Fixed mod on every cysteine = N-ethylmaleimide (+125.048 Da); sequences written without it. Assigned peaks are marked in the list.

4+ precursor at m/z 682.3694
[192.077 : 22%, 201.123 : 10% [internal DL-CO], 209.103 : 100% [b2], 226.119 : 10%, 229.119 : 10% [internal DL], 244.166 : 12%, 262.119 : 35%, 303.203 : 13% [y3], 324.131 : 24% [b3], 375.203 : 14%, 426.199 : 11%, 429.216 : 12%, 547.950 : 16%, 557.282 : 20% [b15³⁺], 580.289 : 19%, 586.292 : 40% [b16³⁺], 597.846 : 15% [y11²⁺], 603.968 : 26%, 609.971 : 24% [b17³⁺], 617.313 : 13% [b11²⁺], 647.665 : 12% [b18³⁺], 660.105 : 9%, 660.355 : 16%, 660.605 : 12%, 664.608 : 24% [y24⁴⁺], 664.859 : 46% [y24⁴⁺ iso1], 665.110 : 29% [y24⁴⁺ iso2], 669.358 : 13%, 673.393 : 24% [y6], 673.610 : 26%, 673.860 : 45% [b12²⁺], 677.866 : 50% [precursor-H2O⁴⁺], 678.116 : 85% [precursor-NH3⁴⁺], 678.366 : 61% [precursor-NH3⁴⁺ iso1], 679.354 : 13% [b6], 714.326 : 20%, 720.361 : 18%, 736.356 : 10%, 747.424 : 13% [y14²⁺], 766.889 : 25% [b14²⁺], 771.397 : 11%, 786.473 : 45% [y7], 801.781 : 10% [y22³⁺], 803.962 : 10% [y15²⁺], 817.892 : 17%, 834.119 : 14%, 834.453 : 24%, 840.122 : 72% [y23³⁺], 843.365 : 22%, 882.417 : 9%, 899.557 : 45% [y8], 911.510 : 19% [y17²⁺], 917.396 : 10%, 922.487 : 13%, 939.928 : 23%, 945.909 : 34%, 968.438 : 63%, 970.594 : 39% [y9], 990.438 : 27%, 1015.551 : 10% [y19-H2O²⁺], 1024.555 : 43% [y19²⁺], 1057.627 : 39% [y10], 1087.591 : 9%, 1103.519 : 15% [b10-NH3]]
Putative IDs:
* AHDLNKPESQILADHSALLEQLGVK, 99%
Molecular formula: C119H196N34O39; Backbone bonds with an ion: 15 of 24; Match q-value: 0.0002; From protein: CDK5RAP3 protein homolog (CG30291, Q95SK3); Location: 146-170; Protein's organism: Drosophila melanogaster; Measured neutral mass: 2725.448 Da

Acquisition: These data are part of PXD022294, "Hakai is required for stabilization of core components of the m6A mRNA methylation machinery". The origin of the sample is Drosophila melanogaster. Sample details: strain: S2R+; material: cells; silac mix: Hakai knockdown (heavy) vs lacZ control knockdown (light), forward. Proteins were digested with trypsin. Peptides were fragmented with HCD and the spectra were recorded on Q Exactive Plus.